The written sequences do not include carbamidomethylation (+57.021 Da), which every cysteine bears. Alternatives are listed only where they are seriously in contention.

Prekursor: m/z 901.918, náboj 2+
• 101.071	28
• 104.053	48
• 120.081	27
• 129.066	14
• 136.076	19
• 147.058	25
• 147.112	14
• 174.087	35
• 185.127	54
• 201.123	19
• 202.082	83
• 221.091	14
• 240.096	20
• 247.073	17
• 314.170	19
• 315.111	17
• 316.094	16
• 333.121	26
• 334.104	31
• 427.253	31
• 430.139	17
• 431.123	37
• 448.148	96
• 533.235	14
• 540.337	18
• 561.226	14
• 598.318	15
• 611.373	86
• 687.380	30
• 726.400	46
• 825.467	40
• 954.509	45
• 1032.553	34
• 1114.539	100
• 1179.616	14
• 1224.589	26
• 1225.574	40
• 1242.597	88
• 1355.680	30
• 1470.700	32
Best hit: NSMDIQCEVDALLER(+10.01) (0.99)
Chemical formula: C66[13C]6H121N17[15N]4O28S2
Monoisotopic mass: 1801.8214 Da
Intensity explained: 82%
Bonds covered: 13 of 14
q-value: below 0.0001
Protein: Kinesin-like protein KIF23 (KIF23, Q02241)
Observed mass: 1801.821 Da
Order not shown by the fragments: N1-S2
Annotated peaks: 101.071 -> Q immonium, 104.053 -> M immonium, 174.087 -> a2, 185.127 -> y1, 202.082 -> b2, 247.073 -> int MD, 314.170 -> y2, 315.111 -> b3-18, 316.094 -> b3-17, 333.121 -> b3, 334.104 -> int SMD, 427.253 -> y3, 430.139 -> b4-18, 431.123 -> b4-17, 448.148 -> b4, 533.235 -> a5, 540.337 -> y4, 561.226 -> b5, 611.373 -> y5, 726.400 -> y6, 825.467 -> y7, 954.509 -> y8, 1114.539 -> y9, 1224.589 -> y10-18, 1225.574 -> y10-17, 1242.597 -> y10, 1355.680 -> y11, 1470.700 -> y12

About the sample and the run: Sample origin: Homo sapiens. The study seeks nuclear proteins that bind specifically to nucleosomes carrying H2A lysine 119 monoubiquitination. Immobilised unmodified H2A or H2AK119ub1 mononucleosomes were incubated with SILAC light or heavy 293T nuclear extracts, and the pull-downs were combined and analysed in forward and label-swapped reverse experiments, each in duplicate. Recorded for this sample: strain: HEK293T; material: nuclear extract pull-down; extract: mononucleosome pull-down, in-gel digest; bait: H2AK119ub1 mononucleosome and unmodified H2A mononucleosome mixed. The digestion used trypsin. Setup: Q Exactive, HCD.